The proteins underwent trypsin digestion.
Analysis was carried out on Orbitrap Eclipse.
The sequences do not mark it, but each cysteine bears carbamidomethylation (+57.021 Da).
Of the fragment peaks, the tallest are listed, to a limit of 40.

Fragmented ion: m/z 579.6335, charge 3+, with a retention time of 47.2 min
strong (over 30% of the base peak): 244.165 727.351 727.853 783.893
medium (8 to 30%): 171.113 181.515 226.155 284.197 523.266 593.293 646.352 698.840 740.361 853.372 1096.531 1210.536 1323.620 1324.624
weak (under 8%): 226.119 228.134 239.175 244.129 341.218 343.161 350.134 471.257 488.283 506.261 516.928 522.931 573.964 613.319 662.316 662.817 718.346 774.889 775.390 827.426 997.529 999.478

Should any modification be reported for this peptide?
The answer is no.

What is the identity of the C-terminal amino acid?
Lysine [K].

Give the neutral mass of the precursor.
From (m/z − 1.00728) × 3 we get 1735.879 Da.

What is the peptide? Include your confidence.
GLLGGDKPTGTFSFDPK
How sure: near certain

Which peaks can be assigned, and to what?
mz,ion
244.165,y2
727.853,y14++ iso1
727.351,y14++
783.893,y15++
171.113,b2
1096.531,y10
593.293,y5
226.155,y2-H2O
523.266,y15+++ iso1
284.197,b3
740.361,y6
698.840,y13++
718.346,y14-H2O++
522.931,y15+++
244.129,int. DK
999.478,y9
343.161,int. LGGD
775.390,y15-H2O++ iso1
997.529,b11
228.134,int. LGG
341.218,b4
350.134,int. SFD
774.889,y15-H2O++
506.261,y4